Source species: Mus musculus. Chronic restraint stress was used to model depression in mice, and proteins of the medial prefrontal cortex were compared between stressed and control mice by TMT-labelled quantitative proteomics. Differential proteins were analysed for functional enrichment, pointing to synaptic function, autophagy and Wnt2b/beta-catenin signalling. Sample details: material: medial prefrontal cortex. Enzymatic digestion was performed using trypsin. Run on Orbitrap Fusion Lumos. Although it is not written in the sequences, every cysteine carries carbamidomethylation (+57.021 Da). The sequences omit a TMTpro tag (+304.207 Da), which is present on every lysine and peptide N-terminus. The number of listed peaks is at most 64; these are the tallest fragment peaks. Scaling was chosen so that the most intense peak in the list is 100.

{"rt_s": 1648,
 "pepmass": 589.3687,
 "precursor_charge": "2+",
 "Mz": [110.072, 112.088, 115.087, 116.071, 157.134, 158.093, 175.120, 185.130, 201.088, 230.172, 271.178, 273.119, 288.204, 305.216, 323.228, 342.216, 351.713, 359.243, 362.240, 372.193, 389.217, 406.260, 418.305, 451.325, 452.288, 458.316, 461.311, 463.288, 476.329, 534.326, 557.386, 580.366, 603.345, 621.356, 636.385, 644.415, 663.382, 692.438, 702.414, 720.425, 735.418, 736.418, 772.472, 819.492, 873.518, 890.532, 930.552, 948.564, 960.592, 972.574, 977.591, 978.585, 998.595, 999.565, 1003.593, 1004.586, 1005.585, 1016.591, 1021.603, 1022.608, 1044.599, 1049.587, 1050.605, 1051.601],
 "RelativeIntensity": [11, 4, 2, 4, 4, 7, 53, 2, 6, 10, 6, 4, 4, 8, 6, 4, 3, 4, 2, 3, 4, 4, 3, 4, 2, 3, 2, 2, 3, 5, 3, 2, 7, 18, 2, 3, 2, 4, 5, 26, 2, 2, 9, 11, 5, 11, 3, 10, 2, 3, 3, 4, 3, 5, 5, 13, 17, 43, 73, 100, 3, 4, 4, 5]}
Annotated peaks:
| m/z | ion |
|---|---|
| 175.120 | y1 +R |
| 288.204 | y2 +I |
| 359.243 | y3 +A |
| 458.316 | y4 +V |
| 557.386 | y5 +V |
| 644.415 | y6 +S |
| 772.472 | y8 +GA |
| 406.260 | b1 +T |
| 463.288 | b2 +G |
| 534.326 | b3 +A |
| 621.356 | b4 +S |
| 720.425 | b5 +V |
| 819.492 | b6 +V |
| 890.532 | b7 +A |
| 158.093 | y1-17 |
| 271.178 | y2-17 |
| 342.216 | y3-17 |
| 603.345 | b4-18 |
| 702.414 | b5-18 |
| 580.366 | p-18(2+) |
| 112.088 | immonium R-17 |
| 305.216 | cleaved tag |
Leading candidate: TGASVVAIR (almost certain, 99%)
Mods: only the fixed ones | Molecular formula: C45[13C]7H93N13[15N]2O15 | Calculated monoisotopic mass: 1176.7151 Da | Cleavages seen: 8 of 8 | Source protein: Heterochromatin protein 1-binding protein 3 (Hp1bp3, Q3TEA8) | Protein positions: 178-186 | Taxon: Mus musculus | Observed mass: 1176.723 Da